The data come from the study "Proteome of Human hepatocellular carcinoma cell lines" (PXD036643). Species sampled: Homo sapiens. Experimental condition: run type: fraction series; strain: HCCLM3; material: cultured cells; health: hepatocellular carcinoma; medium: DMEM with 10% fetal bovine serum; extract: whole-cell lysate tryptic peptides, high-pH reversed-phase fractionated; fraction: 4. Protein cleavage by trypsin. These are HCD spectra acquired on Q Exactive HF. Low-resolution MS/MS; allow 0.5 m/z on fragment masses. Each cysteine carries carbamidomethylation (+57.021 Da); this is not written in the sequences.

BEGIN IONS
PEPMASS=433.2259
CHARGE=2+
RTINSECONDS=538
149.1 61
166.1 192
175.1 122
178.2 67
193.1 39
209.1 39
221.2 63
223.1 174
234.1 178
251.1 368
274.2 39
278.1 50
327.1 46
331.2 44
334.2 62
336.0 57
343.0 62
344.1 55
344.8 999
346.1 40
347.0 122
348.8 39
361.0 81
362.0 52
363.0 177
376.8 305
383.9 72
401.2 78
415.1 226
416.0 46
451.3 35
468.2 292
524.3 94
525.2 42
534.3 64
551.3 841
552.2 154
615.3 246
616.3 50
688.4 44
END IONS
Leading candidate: LHM[+15.9949]GHVR
Est. probability: 0.98
Other contenders: none
PTMs: oxidation on M3
Molecular formula: C36H60N14O9S
Calculated monoisotopic mass: 864.4388 Da
Precursor mass error: -1.8 ppm
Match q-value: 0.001
Organism: Homo sapiens
Neutral mass: 864.437 Da
Fragment assignments:
175.1  y1
274.2  y2
468.2  y4
615.3  y5
376.8  y6 2+
251.1  b2
451.3  y4-NH3
223.1  a2
616.3  y5 M+1